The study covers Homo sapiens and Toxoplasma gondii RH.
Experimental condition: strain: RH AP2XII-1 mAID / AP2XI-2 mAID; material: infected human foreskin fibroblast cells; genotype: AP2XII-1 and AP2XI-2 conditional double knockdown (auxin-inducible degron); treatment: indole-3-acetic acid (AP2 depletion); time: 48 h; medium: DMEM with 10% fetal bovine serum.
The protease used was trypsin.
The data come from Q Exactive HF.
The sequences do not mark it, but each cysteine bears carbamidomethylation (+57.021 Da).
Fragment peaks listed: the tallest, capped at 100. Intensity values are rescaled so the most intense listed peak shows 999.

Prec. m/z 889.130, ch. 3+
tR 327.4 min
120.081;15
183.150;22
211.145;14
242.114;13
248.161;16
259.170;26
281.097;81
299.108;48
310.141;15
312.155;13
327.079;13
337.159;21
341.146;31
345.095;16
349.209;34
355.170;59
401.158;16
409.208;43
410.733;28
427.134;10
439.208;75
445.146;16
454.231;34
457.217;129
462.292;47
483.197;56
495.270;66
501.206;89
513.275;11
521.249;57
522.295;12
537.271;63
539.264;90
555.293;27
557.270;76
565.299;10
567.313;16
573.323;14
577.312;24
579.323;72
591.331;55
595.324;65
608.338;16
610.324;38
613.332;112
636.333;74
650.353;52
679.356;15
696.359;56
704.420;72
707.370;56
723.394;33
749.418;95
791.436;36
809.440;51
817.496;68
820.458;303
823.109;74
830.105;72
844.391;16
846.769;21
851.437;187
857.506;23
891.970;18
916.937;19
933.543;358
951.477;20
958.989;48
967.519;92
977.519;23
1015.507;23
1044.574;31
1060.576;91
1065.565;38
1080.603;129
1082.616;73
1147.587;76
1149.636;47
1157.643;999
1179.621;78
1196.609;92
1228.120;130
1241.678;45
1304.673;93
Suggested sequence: not identified
Neutral mass: 2664.368 Da